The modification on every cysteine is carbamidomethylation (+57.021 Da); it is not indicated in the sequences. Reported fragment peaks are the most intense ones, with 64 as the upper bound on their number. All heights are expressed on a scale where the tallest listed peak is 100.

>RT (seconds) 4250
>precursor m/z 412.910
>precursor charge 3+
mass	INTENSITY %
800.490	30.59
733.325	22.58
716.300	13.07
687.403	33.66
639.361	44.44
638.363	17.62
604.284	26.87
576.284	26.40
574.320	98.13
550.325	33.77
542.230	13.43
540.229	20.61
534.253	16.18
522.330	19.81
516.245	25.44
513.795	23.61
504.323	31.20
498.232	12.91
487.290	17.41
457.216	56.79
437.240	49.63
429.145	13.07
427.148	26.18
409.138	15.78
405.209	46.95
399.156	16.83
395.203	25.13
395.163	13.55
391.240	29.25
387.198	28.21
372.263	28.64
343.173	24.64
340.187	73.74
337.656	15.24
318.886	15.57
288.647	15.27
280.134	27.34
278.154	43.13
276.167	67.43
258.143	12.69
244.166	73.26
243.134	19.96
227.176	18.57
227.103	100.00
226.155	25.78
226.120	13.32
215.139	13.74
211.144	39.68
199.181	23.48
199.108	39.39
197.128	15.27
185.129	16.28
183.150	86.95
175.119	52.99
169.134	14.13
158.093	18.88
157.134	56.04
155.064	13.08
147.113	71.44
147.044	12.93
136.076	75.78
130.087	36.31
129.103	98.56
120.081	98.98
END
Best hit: PLPELLSDKPK
Chance of being right: 0.99
Chemical formula: C57H97N13O17; Share of listed intensity explained: 38%; Bond coverage: 8 of 10; Source protein: Coiled-coil domain-containing protein 117 (CCDC117, Q8IWD4); Order not shown by the fragments: P1-L2, P3-E4
Matched peaks: y1-18 (129.103); y1-17 (130.087); y1 (147.113); a2 (183.150); b2 (211.144); y2-18 (226.155); y2 (244.166); int LPE (340.187); y3 (372.263); b4 (437.240); y4 (487.290); y9^2 (513.795); a5 (522.330); b5 (550.325); y5 (574.320); y6 (687.403); y7 (800.490)

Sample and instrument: Organism: Homo sapiens. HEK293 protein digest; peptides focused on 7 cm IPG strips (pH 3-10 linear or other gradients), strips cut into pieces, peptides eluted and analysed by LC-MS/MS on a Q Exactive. The peptides come from proteins digested with trypsin. Fragmented using HCD.